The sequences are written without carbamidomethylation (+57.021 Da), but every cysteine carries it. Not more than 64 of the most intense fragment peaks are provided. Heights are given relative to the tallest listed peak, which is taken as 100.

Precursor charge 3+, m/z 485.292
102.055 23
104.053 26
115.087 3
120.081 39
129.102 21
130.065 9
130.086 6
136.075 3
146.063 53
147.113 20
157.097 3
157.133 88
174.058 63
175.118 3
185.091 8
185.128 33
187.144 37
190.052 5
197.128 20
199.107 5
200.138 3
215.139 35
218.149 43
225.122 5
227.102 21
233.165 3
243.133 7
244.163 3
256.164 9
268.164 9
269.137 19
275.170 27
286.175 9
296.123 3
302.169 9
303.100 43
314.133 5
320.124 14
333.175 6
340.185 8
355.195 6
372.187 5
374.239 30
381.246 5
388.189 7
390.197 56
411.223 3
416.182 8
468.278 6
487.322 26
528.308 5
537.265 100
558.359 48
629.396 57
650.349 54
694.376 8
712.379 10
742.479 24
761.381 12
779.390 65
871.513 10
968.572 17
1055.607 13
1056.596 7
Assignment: AITLSPELAALVGAK, very strong, 99%
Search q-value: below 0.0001; Neutral mass: 1452.854 Da
Fragment ions:
102.055 23 immonium E
104.053 26 n/a
115.087 3 n/a
120.081 39 n/a
129.102 21 y1-H2O
130.065 9 n/a
130.086 6 y1-NH3
136.075 3 n/a
146.063 53 n/a
147.113 20 y1
157.097 3 n/a
157.133 88 a2
174.058 63 n/a
175.118 3 n/a
185.091 8 n/a
185.128 33 b2
187.144 37 n/a
190.052 5 n/a
197.128 20 n/a
199.107 5 n/a
200.138 3 y2-H2O
215.139 35 n/a
218.149 43 y2
225.122 5 n/a
227.102 21 n/a
233.165 3 n/a
243.133 7 n/a
244.163 3 y5(2+)
256.164 9 int LAA
268.164 9 b3-H2O
269.137 19 n/a
275.170 27 y3
286.175 9 b3
296.123 3 int SPE-H2O
302.169 9 int TLS
303.100 43 n/a
314.133 5 int SPE
320.124 14 n/a
333.175 6 n/a
340.185 8 int PEL
355.195 6 n/a
372.187 5 n/a
374.239 30 y4
381.246 5 b4-H2O
388.189 7 n/a
390.197 56 n/a
411.223 3 int PELA
416.182 8 n/a
468.278 6 b5-H2O
487.322 26 y5
528.308 5 y11(2+)
537.265 100 n/a
558.359 48 y6
629.396 57 y7
650.349 54 n/a
694.376 8 b7-H2O
712.379 10 b7
742.479 24 y8
761.381 12 n/a
779.390 65 n/a
871.513 10 y9
968.572 17 y10
1055.607 13 y11
1056.596 7 n/a

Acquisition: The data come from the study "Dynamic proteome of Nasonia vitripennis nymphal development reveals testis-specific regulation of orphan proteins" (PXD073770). Material from Nasonia vitripennis was analysed. Proteolytic enzyme: trypsin. The instrument was Q Exactive HF.